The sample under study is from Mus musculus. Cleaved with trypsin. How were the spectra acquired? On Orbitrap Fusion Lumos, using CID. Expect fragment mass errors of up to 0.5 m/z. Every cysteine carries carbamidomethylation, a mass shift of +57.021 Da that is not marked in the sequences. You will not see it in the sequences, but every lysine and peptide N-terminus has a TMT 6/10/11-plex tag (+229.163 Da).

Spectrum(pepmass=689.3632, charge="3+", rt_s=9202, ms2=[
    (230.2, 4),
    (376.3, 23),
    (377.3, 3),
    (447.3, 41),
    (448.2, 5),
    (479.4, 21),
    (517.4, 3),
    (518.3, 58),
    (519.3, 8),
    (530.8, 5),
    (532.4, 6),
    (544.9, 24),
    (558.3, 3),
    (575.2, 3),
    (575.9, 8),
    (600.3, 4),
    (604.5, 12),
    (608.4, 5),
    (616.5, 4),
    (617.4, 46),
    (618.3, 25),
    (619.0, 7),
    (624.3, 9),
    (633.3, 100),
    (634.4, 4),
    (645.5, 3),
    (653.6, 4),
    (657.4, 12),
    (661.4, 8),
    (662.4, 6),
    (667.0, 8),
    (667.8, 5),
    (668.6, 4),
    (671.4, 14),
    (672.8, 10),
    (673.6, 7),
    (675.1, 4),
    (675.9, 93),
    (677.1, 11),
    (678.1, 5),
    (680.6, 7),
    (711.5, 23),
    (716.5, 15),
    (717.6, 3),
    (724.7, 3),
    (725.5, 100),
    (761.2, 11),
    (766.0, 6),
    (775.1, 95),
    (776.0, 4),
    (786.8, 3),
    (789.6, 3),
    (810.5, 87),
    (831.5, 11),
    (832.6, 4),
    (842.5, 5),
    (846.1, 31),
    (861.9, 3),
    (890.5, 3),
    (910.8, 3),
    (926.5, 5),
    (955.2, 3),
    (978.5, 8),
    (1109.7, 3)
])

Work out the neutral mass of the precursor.
2065.068 Da; that is (m/z − 1.00728) times 3.

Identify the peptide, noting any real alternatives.
YNTPHDMFDVVAAK
Match probability: 99%

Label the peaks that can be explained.
y1 at 376.3, y2 at 447.3, y3 at 518.3, y4 at 617.4, y5 at 716.5, y6 at 831.5, y7 at 978.5, y8 at 1109.7, b3 at 608.4, b5 at 842.5, b7^2+ at 544.9, b9^2+ at 675.9, b10^2+ at 725.5, b11^2+ at 775.1, b12^2+ at 810.5, b13^2+ at 846.1, b9-H2O^2+ at 667.0, b6^2+ or a2 at 479.4, y1 13C at 377.3, y2 13C at 448.2, y3 13C at 519.3, y5 13C at 717.6, y6 13C at 832.6

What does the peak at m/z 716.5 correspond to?
Identity of m/z 716.5: y5 - the last 5 residues (VVAAK), charge 1+.

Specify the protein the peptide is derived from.
Nebulin (Neb, A0A571BF58), residues 1132 to 1145.

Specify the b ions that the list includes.
b3, b5, b7, b9, b10, b11, b12 and b13.

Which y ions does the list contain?
y1, y2, y3, y4, y5, y6, y7 and y8.